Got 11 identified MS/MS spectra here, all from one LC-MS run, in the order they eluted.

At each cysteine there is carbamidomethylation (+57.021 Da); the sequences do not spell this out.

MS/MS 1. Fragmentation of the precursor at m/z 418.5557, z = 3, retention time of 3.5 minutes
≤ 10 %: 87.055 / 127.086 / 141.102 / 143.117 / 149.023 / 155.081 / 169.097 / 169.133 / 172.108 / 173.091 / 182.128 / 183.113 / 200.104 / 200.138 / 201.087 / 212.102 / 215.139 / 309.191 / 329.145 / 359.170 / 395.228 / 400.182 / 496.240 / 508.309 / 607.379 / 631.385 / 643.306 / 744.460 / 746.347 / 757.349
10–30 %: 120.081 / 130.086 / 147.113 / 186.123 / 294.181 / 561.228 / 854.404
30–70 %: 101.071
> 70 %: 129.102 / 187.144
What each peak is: {"147.113": "y1 +K", "294.181": "y2 +F", "496.240": "y4 +SD", "643.306": "y5 +F", "757.349": "y6 +N", "854.404": "y7 +P", "215.139": "b2 +TL", "129.102": "y1-H2O", "130.086": "y1-NH3", "187.144": "a2", "186.123": "internal GK", "212.102": "internal PN", "359.170": "internal PNF", "561.228": "internal PNFSD", "87.055": "Imm-N", "120.081": "Imm-F"}
Top candidate: TLGKPNFSDFK
Match confidence: 99%
Calculated monoisotopic mass: 1252.6452 Da

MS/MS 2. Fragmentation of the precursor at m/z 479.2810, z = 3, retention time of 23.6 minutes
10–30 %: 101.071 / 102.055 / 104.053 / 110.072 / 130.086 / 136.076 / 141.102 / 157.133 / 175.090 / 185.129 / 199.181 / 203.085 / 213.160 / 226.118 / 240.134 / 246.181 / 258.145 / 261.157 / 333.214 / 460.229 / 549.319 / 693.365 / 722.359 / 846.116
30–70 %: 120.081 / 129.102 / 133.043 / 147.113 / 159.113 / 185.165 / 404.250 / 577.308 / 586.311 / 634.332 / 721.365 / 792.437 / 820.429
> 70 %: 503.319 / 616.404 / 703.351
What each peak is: {"147.113": "y1 +K", "246.181": "y2 +V", "333.214": "y3 +S", "404.250": "y4 +A", "503.319": "y5 +V", "616.404": "y6 +I", "577.308": "b5", "634.332": "b6 +G", "721.365": "b7 +S", "820.429": "b8 +V", "129.102": "y1-H2O", "130.086": "y1-NH3", "460.229": "b4-H2O", "703.351": "b7-H2O", "549.319": "a5", "693.365": "a7", "792.437": "a8", "185.165": "internal VI-CO", "213.160": "internal VI", "240.134": "internal ASV-H2O", "258.145": "internal ASV", "136.076": "Imm-Y"}
Top candidate: RYASVGSVIVASVK
Match confidence: 99%
Calculated monoisotopic mass: 1434.8195 Da | Species: Helicobacter pylori

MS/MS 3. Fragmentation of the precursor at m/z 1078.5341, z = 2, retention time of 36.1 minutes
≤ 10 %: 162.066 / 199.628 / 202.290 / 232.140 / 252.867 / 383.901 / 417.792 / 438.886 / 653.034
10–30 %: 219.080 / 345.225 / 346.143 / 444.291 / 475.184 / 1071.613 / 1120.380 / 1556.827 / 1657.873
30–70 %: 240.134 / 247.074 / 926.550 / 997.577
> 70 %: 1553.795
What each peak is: {"232.140": "y2 +GR", "345.225": "y3 +I", "444.291": "y4 +V", "926.550": "y9", "997.577": "y10 +A", "1553.795": "y15", "247.074": "b2 +DM", "346.143": "b3 +V", "475.184": "b4 +E", "219.080": "a2"}
Top candidate: DMVEKPSQEDAPSNLAVIGR
Match confidence: 90%
Calculated monoisotopic mass: 2155.0579 Da

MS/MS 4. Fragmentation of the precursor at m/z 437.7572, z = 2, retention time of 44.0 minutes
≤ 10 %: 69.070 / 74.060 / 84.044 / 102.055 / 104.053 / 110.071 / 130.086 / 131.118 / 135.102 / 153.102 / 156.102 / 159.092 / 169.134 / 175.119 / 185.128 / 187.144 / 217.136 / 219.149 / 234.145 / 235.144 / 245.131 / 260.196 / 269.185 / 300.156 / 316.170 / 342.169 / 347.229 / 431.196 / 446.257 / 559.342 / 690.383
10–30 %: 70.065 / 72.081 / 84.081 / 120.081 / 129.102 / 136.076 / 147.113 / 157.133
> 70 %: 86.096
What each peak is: {"147.113": "y1 +K", "260.196": "y2 +L", "446.257": "y4 +AD", "559.342": "y5 +I", "690.383": "y6 +M", "185.128": "b2 +AL", "316.170": "b3 +M", "129.102": "y1-H2O", "130.086": "y1-NH3", "157.133": "a2", "217.136": "internal LM-CO", "245.131": "internal LM", "300.156": "internal IAD", "431.196": "internal MIAD", "84.081": "Imm-K-NH3", "86.096": "Imm-L/I", "104.053": "Imm-M"}
Top candidate: ALMIADLK
Match confidence: 99%
Calculated monoisotopic mass: 873.4994 Da

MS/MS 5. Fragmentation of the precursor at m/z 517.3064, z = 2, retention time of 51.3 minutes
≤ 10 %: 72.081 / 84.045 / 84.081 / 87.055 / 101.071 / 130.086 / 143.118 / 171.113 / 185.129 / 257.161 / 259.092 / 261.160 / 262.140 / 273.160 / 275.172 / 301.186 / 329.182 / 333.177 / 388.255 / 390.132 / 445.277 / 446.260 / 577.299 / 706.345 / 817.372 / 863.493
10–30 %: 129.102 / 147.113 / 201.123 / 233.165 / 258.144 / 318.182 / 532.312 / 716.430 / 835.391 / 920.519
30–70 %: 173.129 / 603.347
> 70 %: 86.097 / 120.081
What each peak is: {"147.113": "y1 +K", "275.172": "y2 +Q", "388.255": "y3 +L", "445.277": "y4 +G", "532.312": "y5 +S", "603.347": "y6 +A", "716.430": "y7 +L", "863.493": "y8 +F", "920.519": "y9 +G", "171.113": "b2 +LG", "318.182": "b3 +F", "129.102": "y1-H2O", "130.086": "y1-NH3", "257.161": "y2-H2O", "258.144": "y2-NH3", "143.118": "a2", "185.129": "internal LA", "233.165": "internal FL-CO", "261.160": "internal FL", "329.182": "internal LASG", "84.045": "Imm-Q-NH3", "84.081": "Imm-K-NH3", "86.097": "Imm-L/I", "101.071": "Imm-Q", "120.081": "Imm-F"}
Top candidate: LGFLASGLQK
Match confidence: 99%
Calculated monoisotopic mass: 1032.5968 Da
Another precursor seems to contribute: SLEEMLADK, charge 2, m/z 518.26; its peaks: b2 201.123, y2 262.140, y3 333.177, y4 446.260, y5 577.299, y6 706.345, y7 835.391

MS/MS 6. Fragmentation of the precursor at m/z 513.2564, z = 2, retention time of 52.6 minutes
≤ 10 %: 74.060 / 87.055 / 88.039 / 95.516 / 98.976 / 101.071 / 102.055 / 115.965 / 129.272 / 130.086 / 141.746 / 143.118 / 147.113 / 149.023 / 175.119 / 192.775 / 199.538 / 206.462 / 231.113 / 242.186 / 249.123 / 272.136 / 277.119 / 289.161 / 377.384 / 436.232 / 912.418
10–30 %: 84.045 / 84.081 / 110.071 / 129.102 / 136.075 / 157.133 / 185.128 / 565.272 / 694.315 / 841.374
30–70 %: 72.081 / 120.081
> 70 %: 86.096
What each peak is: {"175.119": "y1 +R", "289.161": "y3 +GG", "436.232": "y4 +F", "565.272": "y5 +E", "694.315": "y6 +E", "841.374": "y7 +F", "912.418": "y8 +A", "185.128": "b2 +LA", "272.136": "y3-NH3", "157.133": "a2", "249.123": "internal FE-CO", "277.119": "internal FE", "84.045": "Imm-E-H2O", "86.096": "Imm-L/I", "102.055": "Imm-E", "120.081": "Imm-F"}
Top candidate: LAFEEFGGR
Match confidence: 99%
Calculated monoisotopic mass: 1024.4978 Da

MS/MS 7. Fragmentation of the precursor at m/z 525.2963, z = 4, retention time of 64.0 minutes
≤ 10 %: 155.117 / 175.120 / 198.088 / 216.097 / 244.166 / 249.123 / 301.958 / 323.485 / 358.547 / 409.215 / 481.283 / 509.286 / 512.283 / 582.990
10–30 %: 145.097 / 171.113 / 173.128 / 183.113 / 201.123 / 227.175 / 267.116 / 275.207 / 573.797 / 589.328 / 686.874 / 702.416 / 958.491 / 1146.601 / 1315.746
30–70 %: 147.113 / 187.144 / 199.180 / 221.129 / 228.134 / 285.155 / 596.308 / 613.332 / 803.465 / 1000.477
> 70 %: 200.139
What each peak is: {"147.113": "y1 +K", "275.207": "y2 +K", "573.797": "y10++", "686.874": "y12++ +LL", "228.134": "b2 +NL", "285.155": "b3 +G", "512.283": "b5 +IN", "613.332": "b6 +T", "596.308": "b6-NH3", "200.139": "a2", "171.113": "internal LG", "173.128": "internal LS-CO", "183.113": "internal LS-H2O", "198.088": "internal NT-H2O", "199.180": "internal LL-CO", "201.123": "internal LS", "216.097": "internal NT", "227.175": "internal LL"}
Top candidate: NLGINTLLLSGDNRENVKK
Match confidence: 90%
Calculated monoisotopic mass: 2097.1542 Da

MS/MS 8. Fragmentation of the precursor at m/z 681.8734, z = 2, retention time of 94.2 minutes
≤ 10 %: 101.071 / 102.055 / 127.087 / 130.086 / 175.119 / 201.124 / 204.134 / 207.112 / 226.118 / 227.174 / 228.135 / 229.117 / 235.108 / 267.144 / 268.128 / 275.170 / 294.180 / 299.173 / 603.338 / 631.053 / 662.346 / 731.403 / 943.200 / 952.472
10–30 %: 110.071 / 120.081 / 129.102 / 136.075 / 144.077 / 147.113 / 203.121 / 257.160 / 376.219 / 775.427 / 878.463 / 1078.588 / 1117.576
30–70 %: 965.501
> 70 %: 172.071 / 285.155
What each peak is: {"147.113": "y1 +K", "275.170": "y2 +Q", "376.219": "y3 +T", "603.338": "y5 +NL", "731.403": "y6 +Q", "878.463": "y7 +F", "965.501": "y8 +S", "1078.588": "y9 +I", "172.071": "b2 +NG", "285.155": "b3 +L", "129.102": "y1-H2O", "130.086": "y1-NH3", "267.144": "b3-H2O", "268.128": "b3-NH3", "144.077": "a2", "257.160": "a3", "201.124": "internal IS", "207.112": "internal SF-CO", "227.174": "internal LI", "228.135": "internal NL", "235.108": "internal SF", "101.071": "Imm-Q", "120.081": "Imm-F"}
Top candidate: NGLISFQNLTQK
Match confidence: 99%
Calculated monoisotopic mass: 1361.7303 Da

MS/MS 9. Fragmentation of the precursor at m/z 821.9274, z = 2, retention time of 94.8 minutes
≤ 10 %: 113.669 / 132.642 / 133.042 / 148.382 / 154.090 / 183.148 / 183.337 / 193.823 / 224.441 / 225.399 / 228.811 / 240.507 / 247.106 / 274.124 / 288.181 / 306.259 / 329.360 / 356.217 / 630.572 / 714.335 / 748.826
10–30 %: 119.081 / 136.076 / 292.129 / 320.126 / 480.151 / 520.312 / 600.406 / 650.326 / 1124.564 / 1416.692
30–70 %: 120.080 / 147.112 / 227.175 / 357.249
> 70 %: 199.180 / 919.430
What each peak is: {"147.112": "y1 +K", "357.249": "y3 +PL", "520.312": "y4 +Y", "1124.564": "y9", "227.175": "b2 +LI", "356.217": "b3 +E", "199.180": "a2", "120.080": "Imm-F", "136.076": "Imm-Y"}
Top candidate: LIEYSQQNFYPLK
Match confidence: 99%
Calculated monoisotopic mass: 1641.8403 Da

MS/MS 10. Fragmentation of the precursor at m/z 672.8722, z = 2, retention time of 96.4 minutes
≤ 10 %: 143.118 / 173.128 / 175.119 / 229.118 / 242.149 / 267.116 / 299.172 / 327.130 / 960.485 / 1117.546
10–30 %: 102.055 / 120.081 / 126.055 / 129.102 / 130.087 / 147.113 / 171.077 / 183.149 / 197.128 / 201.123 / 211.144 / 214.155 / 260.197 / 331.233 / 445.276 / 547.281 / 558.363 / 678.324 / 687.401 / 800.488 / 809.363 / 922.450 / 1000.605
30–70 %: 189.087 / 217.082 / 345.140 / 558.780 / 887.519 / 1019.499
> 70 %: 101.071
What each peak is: {"147.113": "y1 +K", "260.197": "y2 +L", "331.233": "y3 +A", "445.276": "y4 +N", "558.363": "y5 +L", "687.401": "y6 +E", "800.488": "y7 +L", "887.519": "y8 +S", "1000.605": "y9 +L", "217.082": "b2 +SE", "345.140": "b3 +Q", "129.102": "y1-H2O", "130.087": "y1-NH3", "327.130": "b3-H2O", "189.087": "a2", "173.128": "internal LS-CO", "201.123": "internal LS", "214.155": "internal QL-CO", "242.149": "internal QL", "299.172": "internal LNA", "101.071": "Imm-Q", "102.055": "Imm-E"}
Top candidate: SEQLSLELNALK
Match confidence: 99%
Calculated monoisotopic mass: 1343.7296 Da | Species: Helicobacter pylori

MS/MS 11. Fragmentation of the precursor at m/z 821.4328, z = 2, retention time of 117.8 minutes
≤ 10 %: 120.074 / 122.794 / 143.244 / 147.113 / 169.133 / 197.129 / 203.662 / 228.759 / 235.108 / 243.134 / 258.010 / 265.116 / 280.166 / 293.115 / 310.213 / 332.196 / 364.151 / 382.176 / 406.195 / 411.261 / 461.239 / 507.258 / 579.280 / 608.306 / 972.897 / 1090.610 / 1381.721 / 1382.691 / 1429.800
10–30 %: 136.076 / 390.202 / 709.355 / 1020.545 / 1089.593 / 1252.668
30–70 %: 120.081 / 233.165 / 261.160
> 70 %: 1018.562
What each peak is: {"147.113": "y1 +K", "507.258": "y4 +SCL", "608.306": "y5 +T", "709.355": "y6 +T", "1018.562": "y9 +PVI", "1089.593": "y10 +A", "1252.668": "y11 +Y", "1381.721": "y12 +E", "261.160": "b2 +FL", "390.202": "b3 +E", "233.165": "a2", "169.133": "internal PV-CO", "197.129": "internal PV", "235.108": "internal YA", "243.134": "internal LE", "265.116": "internal EY-CO", "293.115": "internal EY", "310.213": "internal PVI", "364.151": "internal EYA", "406.195": "internal LEY", "411.261": "internal PVIT", "120.081": "Imm-F", "136.076": "Imm-Y"}
Top candidate: FLEYAPVITTSCLK
Match confidence: 99%
Calculated monoisotopic mass: 1640.8484 Da | Species: Helicobacter pylori

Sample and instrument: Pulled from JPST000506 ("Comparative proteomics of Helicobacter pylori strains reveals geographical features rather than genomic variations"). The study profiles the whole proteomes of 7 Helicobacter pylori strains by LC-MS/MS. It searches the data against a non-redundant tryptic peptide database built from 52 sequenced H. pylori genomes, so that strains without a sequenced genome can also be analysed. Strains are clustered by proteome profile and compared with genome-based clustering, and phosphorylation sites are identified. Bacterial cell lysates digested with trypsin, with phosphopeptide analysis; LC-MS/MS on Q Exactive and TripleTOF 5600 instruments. Sample details: organism: Helicobacter pylori. Proteolytic enzyme: trypsin.